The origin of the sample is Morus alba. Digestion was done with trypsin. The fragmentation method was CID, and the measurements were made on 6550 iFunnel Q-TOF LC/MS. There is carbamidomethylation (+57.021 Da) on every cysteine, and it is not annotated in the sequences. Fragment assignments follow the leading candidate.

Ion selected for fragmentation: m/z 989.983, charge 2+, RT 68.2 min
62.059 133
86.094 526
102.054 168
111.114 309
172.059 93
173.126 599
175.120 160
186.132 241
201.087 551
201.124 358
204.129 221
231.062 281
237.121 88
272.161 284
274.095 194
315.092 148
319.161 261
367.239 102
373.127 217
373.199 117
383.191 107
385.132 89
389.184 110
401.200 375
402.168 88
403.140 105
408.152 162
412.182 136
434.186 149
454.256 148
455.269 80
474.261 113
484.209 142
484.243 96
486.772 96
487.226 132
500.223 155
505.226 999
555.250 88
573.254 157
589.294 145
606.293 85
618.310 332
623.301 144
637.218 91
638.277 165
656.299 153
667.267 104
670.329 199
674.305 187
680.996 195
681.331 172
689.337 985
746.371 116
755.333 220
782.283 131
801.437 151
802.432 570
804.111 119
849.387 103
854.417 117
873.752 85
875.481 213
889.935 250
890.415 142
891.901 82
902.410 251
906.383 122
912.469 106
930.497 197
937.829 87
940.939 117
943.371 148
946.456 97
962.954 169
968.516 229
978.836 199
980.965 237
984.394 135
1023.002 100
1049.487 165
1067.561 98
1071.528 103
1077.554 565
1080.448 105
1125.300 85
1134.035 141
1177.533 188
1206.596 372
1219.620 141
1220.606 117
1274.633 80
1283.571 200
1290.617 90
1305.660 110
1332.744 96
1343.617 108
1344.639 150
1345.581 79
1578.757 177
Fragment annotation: y3 +DGK 319.161; y4 +D 434.186; y5 +A 505.226; y6 +I 618.310; y7 +A 689.337; y8 +I 802.432; y9 +Q 930.497; y10 +F 1077.554; y11 +E 1206.596; y12 +V 1305.660; y15 +GDT 1578.757; y16^2 +E 854.417; y17^2 +A 889.935; y18^2 +L 946.456; b2 +SL 201.124; b3 +A 272.161; b4 +E 401.200; b6 +GD 573.254; b7 +T 674.305; b9 +VE 902.410; b10 +F 1049.487; b11 +Q 1177.533; b12 +I 1290.617; y9-18 912.469; b4-18 383.191; b6-18 555.250; b7-18 656.299; b13-17 1344.639; a2 173.126; precursor-18^2 980.965; internal AE 201.087; internal DD 231.062; Imm-L/I 86.094; Imm-E 102.054
Ranked matches:
* SLAEGDTVEFQIAIADDGK (0.99)
Modified residues: none
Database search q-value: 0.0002
Neutral mass: 1977.951 Da